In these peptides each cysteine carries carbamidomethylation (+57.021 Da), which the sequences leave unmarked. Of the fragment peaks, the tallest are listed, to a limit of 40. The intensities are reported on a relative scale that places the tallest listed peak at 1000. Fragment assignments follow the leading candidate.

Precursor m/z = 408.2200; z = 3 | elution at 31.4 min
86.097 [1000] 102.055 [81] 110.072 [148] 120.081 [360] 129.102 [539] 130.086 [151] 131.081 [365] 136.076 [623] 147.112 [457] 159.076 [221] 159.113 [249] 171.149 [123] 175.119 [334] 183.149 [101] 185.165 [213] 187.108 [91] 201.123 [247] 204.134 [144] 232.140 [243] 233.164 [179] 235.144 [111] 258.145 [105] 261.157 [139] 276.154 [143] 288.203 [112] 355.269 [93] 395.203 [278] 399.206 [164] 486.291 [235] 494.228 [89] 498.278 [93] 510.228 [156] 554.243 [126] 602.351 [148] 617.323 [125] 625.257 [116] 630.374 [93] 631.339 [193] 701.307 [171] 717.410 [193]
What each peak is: 175.12 [y1] | 232.14 [y2] | 395.20 [y3] | 510.23 [y4] | 625.26 [y5] | 355.27 [b3] | 86.10 [imm(L/I)] | 136.08 [imm(Y)]
Plausible peptides:
#1 KLLVGSDDYGR (firm, 99%)
Modified residues: none | Calculated mass: 1221.6354 Da | Precursor mass error: +2.3 ppm | Matched intensity: 32% | Order taken from the database: K1-L3, V4-S6

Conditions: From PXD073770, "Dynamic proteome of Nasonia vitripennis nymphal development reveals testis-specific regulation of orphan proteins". Source species: Nasonia vitripennis. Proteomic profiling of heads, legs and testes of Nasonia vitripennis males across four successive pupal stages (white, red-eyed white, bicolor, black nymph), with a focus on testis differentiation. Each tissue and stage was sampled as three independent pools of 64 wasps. Digestion enzyme: trypsin. MS used: Q Exactive HF.